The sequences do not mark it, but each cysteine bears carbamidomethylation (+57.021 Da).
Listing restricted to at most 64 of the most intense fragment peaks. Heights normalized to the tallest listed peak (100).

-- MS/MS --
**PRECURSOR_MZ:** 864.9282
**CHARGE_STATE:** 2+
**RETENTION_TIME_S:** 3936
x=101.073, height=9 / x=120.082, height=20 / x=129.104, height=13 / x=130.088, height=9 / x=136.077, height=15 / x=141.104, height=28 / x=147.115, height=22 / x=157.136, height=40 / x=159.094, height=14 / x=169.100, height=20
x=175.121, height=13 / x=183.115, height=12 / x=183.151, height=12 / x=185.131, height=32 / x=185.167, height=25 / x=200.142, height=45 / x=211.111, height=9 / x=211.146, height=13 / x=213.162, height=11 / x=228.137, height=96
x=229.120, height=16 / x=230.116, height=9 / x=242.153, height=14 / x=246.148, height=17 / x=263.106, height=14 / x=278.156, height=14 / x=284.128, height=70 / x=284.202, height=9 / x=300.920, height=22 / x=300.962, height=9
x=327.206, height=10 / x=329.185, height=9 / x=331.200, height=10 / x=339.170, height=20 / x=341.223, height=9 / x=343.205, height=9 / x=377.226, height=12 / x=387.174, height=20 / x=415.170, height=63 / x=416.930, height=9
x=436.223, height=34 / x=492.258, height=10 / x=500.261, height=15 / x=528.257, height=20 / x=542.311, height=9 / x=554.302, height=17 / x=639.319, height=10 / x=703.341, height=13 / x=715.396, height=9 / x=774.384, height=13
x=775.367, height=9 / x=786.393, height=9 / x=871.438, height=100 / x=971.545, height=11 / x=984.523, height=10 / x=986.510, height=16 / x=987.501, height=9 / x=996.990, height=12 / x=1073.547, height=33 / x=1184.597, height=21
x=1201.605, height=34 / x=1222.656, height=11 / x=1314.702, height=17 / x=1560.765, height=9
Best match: PADMIQSLSFFDVMK
Certainty: 0.99
Competing matches: none
Chemical formula: C78H121N17O23S2 | Intensity explained: 39% | Backbone bonds with an ion: 12 of 14 | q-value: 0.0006 | Peptide ends: one end was not made by the enzyme
Marked peaks: y1 (147.115), y2 (278.156), y3 (377.226), y4 (492.258), y5 (639.319), y6 (786.393), y8 (986.510), y9 (1073.547), y10 (1201.605), y11 (1314.702), y13 (1560.765), b2 (169.100), b3 (284.128), b4 (415.170), b5 (528.257), y1-H2O (129.104), y1-NH3 (130.088), y10-NH3 (1184.597), a2 (141.104), a4 (387.174), a5 (500.261), int. IQS (329.185), Imm-Q (101.073), Imm-F (120.082)

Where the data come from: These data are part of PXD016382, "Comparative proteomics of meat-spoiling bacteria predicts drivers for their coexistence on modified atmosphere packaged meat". Experimental condition: material: bacterial cells; medium: meat simulation medium; time: exponential growth phase. Protein digestion was performed with trypsin. Instrument used: Q Exactive HF-X. Fragmentation used: HCD.